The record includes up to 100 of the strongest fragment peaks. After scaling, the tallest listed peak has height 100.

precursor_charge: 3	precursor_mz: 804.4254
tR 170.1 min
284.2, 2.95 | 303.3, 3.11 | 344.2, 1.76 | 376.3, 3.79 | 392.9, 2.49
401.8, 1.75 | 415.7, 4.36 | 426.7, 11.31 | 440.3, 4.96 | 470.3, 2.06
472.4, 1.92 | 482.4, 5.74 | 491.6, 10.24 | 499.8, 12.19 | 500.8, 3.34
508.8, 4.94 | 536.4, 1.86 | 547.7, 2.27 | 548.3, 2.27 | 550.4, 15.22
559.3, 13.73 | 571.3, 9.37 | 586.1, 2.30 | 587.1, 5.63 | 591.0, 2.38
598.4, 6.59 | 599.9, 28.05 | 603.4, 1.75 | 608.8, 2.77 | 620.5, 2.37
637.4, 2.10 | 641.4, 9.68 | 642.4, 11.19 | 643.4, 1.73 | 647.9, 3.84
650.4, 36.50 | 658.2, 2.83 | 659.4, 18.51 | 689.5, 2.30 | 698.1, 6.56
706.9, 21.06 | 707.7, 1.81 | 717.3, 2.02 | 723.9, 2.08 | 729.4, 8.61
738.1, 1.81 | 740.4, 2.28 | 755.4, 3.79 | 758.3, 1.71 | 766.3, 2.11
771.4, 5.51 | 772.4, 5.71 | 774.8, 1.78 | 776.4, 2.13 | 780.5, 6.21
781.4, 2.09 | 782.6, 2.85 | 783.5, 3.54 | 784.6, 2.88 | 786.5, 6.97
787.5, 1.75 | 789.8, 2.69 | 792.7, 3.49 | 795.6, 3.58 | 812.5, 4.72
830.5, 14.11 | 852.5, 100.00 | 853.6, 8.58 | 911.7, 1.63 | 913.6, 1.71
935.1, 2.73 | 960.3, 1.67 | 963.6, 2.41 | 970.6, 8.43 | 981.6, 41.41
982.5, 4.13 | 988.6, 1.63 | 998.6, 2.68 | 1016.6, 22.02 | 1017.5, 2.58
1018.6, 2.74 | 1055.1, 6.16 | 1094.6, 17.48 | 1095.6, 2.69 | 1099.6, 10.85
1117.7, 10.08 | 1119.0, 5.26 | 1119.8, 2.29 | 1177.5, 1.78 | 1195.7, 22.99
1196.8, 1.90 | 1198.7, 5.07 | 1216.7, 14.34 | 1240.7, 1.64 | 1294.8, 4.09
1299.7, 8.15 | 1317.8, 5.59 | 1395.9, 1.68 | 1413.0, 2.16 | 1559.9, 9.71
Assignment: [+229.1629]-EIQETWTVTLEPLAMHQR, 0.99
PTMs: a TMT 6/10/11-plex tag on the N-terminus | Calculated mass: 2410.2518 Da | Precursor error: +1.1 ppm | Share of listed intensity explained: 68% | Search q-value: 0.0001 | Measured neutral mass: 2410.254 Da | Order not fixed by the main ion series: E1-I2, Q3-E4, Q17-R18
Identified fragments: 303.3: y2 | 440.3: y3 | 571.3: y4 | 642.4: y5 | 755.4: y6 | 852.5: y7 | 981.6: y8 | 491.6: y8^2 | 1094.6: y9 | 1195.7: y10 | 598.4: y10^2 | 1294.8: y11 | 647.9: y11^2 | 970.6: y16^2 | 472.4: b2 | 729.4: b4 | 830.5: b5 | 1016.6: b6 | 1117.7: b7 | 559.3: b7^2 | 1216.7: b8 | 1317.8: b9 | 659.4: b9^2 | 1559.9: b11 | 780.5: b11^2 | 1055.1: b16^2 | 963.6: y8-H2O | 812.5: b5-H2O | 998.6: b6-H2O | 1099.6: b7-H2O | 1198.7: b8-H2O | 1299.7: b9-H2O | 650.4: b9-H2O^2 | 706.9: b10-H2O^2 | 643.4: y5 M+1 | 853.6: y7 M+1 | 982.5: y8 M+1 | 1017.5: b6 M+1 | 1095.6: y9 M+1 | 1196.8: y10 M+1

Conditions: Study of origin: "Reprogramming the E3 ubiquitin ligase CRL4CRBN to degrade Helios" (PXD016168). The sample was prepared from Homo sapiens. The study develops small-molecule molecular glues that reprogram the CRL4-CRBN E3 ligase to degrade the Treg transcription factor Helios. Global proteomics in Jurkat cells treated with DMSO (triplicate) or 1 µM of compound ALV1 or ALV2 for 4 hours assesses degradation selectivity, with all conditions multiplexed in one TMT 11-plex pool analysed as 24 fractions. Sample details: run type: fraction series; strain: Jurkat; material: cells; health: T-cell acute lymphoblastic leukemia cell line; time: 4 hours; tmt channels: vehicle (DMSO) x3, ALV1 1 µM, ALV2 1 µM; fraction: 12. Digestion: trypsin. Setup: Orbitrap Fusion Lumos, CID. Fragment masses are of low resolution, good to about 0.5 m/z.